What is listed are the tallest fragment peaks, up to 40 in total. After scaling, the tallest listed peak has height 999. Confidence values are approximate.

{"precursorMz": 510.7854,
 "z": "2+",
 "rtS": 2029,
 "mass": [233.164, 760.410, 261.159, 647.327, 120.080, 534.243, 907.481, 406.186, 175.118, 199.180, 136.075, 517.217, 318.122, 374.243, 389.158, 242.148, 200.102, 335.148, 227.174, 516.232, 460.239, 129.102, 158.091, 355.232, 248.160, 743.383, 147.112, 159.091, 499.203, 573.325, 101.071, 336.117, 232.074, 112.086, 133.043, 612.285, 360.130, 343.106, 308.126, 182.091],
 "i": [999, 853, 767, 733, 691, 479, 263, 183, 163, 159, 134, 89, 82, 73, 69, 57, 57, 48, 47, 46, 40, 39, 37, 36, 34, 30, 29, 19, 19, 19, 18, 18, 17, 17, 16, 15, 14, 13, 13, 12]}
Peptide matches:
* LFIIQAC(cam)R (80%)
* IFIIQAC(cam)R (20%)
Mass alone cannot separate the I and L versions.
Peak labels for the leading candidate:
* 101.07 = Imm-Q
* 112.09 = Imm-R-NH3
* 120.08 = Imm-F
* 133.04 = Imm-C(cam)
* 158.09 = y1-NH3
* 175.12 = y1
* 199.18 = int II-CO
* 200.10 = int QA
* 227.17 = int II
* 232.07 = int AC(cam)
* 233.16 = a2
* 242.15 = int IQ
* 261.16 = b2
* 318.12 = y2-NH3
* 335.15 = y2
* 355.23 = int IIQ
* 360.13 = int QAC(cam)
* 374.24 = b3
* 389.16 = y3-NH3
* 406.19 = y3
* 516.23 = y4-H2O
* 517.22 = y4-NH3
* 534.24 = y4
* 647.33 = y5
* 743.38 = y6-NH3
* 760.41 = y6
* 907.48 = y7

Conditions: Sample from Homo sapiens. Fragmentation was done with HCD.